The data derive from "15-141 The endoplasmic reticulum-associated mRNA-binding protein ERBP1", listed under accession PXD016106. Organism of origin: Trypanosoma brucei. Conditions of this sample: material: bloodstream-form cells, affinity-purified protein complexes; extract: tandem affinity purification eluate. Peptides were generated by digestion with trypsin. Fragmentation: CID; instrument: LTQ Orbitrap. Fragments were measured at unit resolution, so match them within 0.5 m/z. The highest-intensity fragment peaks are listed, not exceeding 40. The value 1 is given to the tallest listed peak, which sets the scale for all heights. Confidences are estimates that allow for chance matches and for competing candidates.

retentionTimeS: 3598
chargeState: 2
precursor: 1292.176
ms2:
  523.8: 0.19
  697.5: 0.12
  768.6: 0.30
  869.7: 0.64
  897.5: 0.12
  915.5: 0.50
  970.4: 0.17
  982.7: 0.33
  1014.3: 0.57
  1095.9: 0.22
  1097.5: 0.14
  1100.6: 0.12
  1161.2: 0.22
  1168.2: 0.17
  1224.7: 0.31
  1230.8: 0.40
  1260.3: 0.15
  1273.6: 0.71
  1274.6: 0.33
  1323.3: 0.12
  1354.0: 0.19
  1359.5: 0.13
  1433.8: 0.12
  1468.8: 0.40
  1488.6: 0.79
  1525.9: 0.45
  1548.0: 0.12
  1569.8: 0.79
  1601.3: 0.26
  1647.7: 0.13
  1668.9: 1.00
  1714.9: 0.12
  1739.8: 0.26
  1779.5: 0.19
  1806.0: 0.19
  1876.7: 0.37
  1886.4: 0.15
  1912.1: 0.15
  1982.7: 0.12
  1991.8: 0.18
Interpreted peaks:
m/z 697.5: y7
m/z 768.6: y8 +A
m/z 869.7: y9 +T
m/z 982.7: y10 +L
m/z 1095.9: y11 +I
m/z 1224.7: y12 +E
m/z 1354.0: y13 +E
m/z 1468.8: y14 +D
m/z 1569.8: y15 +T
m/z 1668.9: y16 +V
m/z 1739.8: y17 +A
m/z 1876.7: y18 +H
m/z 1991.8: y19 +D
m/z 915.5: b8
m/z 1014.3: b9 +V
m/z 1230.8: b11 +TD
m/z 1359.5: b12 +E
m/z 1488.6: b13 +E
m/z 1714.9: b15 +IL
m/z 897.5: b8-H2O
m/z 1097.5: b10-H2O
Best hit: LMFSIDHAVTDEEILTALGPLAAR
Probability: 99%
Other possibilities: -
PTMs: none | Elemental formula: C115H187N29O36S | Calculated monoisotopic mass: 2582.3414 Da | Bond coverage: 13 of 23 | Source protein: RNA-binding protein (Tb06.26G9.840, Q587B0) | Residues: 278-301 | Observed mass: 2582.337 Da